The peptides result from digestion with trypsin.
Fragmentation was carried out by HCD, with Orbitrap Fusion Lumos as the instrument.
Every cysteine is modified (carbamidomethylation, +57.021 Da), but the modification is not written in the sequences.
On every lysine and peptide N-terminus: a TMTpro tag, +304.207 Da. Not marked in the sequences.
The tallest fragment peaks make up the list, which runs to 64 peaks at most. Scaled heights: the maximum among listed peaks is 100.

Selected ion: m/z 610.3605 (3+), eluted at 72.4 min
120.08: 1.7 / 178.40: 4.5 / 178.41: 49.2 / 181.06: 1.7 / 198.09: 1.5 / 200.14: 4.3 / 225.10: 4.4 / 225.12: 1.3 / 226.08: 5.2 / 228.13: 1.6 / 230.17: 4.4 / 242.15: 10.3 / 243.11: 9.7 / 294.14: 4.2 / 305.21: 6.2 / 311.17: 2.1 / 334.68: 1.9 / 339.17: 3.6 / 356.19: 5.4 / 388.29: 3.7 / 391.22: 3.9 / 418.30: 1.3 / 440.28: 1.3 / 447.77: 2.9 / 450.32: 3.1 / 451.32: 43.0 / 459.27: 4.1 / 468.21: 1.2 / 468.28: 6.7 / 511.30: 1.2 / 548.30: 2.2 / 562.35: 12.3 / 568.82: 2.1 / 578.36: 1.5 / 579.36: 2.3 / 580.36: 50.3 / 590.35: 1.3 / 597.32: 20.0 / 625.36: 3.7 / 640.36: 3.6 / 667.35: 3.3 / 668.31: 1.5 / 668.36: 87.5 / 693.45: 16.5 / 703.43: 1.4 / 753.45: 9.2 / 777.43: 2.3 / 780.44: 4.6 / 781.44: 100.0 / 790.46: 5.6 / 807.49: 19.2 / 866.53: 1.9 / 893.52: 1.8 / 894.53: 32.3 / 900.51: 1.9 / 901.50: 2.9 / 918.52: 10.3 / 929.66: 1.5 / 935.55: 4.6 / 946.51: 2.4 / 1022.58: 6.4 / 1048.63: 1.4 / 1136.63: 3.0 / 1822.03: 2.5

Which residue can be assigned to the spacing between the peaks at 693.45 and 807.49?
The spacing comes out at 114.04. That corresponds to asparagine (N), residue mass 114.04.

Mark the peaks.
internal NL-CO = 200.14, internal NL = 228.13, internal IQ = 242.15, internal QN = 243.11, tag ion = 305.21, internal IQN = 356.19, a1 = 440.28, y1 = 451.32, y5-H2O²⁺ = 459.27, b1 = 468.28, y2-H2O = 562.35, y2 = 580.36, b2 = 597.32, a3 = 640.36, b3 = 668.36, y3 = 693.45, a4 = 753.45, b4 = 781.44, y4-NH3 = 790.46, y4 = 807.49, a5 = 866.53, b5 = 894.53, y5-NH3 = 918.52, y5 = 935.55, b6 = 1022.58, y6 = 1048.63, b7 = 1136.63

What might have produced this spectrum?
YEAIIQNLEK
Estimated confidence: 99%

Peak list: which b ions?
b1, b2, b3, b4, b5, b6 and b7.

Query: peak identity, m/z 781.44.
That's b4 at m/z 781.44, in other words the first 4 residues (YEAI), charge 1+.

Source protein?
RB1-inducible coiled-coil protein 1 (RB1CC1, Q8TDY2), residues 1205 to 1214.